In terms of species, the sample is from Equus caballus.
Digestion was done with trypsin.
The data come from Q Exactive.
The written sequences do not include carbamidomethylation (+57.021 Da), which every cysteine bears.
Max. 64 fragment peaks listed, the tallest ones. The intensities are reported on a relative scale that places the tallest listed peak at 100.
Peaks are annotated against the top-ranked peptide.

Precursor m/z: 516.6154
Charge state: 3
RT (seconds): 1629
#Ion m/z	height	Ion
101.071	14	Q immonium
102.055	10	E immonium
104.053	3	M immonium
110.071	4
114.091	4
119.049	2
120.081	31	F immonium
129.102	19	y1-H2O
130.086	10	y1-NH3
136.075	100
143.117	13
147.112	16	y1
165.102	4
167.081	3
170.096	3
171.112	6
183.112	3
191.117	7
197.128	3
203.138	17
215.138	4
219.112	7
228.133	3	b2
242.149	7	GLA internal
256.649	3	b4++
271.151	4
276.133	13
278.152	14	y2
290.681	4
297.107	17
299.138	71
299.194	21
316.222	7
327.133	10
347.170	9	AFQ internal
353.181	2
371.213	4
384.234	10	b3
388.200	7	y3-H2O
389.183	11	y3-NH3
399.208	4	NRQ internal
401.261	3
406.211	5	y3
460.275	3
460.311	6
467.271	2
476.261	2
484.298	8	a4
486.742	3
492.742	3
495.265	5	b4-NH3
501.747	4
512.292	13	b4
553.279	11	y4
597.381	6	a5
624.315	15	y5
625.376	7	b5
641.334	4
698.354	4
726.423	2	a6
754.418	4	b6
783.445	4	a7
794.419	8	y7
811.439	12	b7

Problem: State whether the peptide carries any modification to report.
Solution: Nope.

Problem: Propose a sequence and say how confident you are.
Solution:
1. LNRQLEGLAFQMK: 99%

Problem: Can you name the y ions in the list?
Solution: y1, y2, y3, y4, y5 and y7.

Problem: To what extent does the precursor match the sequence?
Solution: Expected m/z 516.6169; deviation -3.0 ppm.